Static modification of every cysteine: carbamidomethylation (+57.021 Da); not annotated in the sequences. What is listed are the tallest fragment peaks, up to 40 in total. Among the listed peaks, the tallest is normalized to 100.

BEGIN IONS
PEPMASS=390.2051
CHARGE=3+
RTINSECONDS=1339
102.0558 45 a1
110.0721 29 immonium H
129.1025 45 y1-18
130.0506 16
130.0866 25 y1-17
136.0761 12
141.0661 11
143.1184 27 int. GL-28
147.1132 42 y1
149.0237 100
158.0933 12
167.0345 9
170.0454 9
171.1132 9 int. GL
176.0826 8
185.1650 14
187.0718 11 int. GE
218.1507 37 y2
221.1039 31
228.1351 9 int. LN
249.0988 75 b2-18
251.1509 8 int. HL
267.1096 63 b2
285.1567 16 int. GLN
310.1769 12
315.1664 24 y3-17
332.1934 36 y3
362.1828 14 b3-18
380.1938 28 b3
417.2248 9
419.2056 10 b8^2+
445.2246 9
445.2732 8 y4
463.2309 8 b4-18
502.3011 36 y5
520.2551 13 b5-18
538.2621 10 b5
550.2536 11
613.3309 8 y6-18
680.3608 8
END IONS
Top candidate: EHLTGEGLNAK (99%)
Formula: C49H81N15O18; Calculated monoisotopic mass: 1167.5884 Da; Matched intensity: 70%; Cleavages seen: 8 of 10; Protein match: Thioredoxin (HMPREF9195_02120, A0AA87TEA1)

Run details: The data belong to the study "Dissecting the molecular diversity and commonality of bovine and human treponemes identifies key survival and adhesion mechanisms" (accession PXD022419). Experimental condition: organism: Treponema sp. T19; material: cell pellet. Cleaved with trypsin. Data acquired on Q Exactive.